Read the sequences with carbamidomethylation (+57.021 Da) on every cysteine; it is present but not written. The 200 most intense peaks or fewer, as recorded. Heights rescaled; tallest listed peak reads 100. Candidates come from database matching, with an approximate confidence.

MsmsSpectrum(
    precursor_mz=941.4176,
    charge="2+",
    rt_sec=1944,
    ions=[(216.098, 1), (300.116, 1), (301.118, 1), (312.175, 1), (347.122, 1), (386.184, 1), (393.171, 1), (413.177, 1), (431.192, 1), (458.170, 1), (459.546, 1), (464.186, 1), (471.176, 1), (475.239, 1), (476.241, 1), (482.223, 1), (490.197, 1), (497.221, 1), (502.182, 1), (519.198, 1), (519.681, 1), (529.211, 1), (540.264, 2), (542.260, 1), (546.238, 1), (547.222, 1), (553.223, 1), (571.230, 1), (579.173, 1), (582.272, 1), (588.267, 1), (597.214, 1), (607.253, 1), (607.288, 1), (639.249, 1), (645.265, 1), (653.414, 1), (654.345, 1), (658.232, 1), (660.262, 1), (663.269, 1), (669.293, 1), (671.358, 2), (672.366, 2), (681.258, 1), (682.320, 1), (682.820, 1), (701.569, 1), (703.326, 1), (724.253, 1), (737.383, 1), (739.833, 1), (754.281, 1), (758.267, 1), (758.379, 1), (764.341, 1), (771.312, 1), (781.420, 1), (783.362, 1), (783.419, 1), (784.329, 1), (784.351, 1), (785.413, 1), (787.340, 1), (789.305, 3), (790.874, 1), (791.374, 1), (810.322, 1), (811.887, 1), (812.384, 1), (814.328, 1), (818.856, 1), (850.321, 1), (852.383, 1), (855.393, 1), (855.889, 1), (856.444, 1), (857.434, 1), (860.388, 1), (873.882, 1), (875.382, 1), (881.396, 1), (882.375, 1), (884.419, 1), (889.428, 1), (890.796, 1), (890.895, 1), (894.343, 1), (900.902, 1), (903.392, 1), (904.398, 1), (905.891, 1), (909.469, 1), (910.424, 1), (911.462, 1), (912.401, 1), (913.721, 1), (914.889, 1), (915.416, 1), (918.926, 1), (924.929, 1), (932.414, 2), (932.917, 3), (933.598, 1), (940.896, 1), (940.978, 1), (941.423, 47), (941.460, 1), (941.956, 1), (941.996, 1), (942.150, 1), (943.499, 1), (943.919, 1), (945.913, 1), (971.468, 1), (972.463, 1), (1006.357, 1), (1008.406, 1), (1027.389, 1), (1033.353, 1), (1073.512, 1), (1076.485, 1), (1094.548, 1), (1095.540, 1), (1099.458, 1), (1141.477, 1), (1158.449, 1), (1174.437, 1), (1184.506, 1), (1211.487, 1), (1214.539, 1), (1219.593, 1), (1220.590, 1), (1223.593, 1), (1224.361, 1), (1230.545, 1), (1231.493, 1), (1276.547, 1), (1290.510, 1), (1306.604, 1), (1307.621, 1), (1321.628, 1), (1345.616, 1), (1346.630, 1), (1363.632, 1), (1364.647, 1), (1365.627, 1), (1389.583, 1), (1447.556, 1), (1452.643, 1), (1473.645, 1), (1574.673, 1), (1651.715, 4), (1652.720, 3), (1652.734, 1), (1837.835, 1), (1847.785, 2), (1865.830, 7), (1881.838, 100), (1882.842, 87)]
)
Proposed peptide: TQSSDGSFTDANPVYHR (60%)
Explained peaks: 300.116: b3-NH3 | 312.175: y2 | 475.239: y3 | 476.241: y3 iso1 | 502.182: b5-NH3 | 519.198: b5 | 654.345: y5-NH3 | 663.269: b7 | 671.358: y5 | 682.320: y12++ | 682.820: y12++ iso1 | 739.833: y13++ | 783.362: y14++ | 785.413: y6 | 810.322: b8 | 856.444: y7 | 882.375: y16-NH3++ | 890.895: y16++ | 894.343: b9-NH3 | 932.414: p-H2O++ | 932.917: p-NH3++ | 941.423: p++ | 971.468: y8 | 972.463: y8 iso1 | 1008.406: b10-H2O | 1211.487: b12 | 1219.593: y10 | 1220.590: y10 iso1 | 1290.510: b13-H2O | 1306.604: y11 | 1345.616: y12-H2O | 1346.630: y12-NH3 | 1363.632: y12 | 1364.647: y12 iso1 | 1389.583: b14-H2O | 1881.838: p | 1882.842: p iso1

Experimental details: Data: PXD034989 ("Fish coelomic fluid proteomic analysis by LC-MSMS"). For digestion, trypsin was used. Instrument = timsTOF Pro.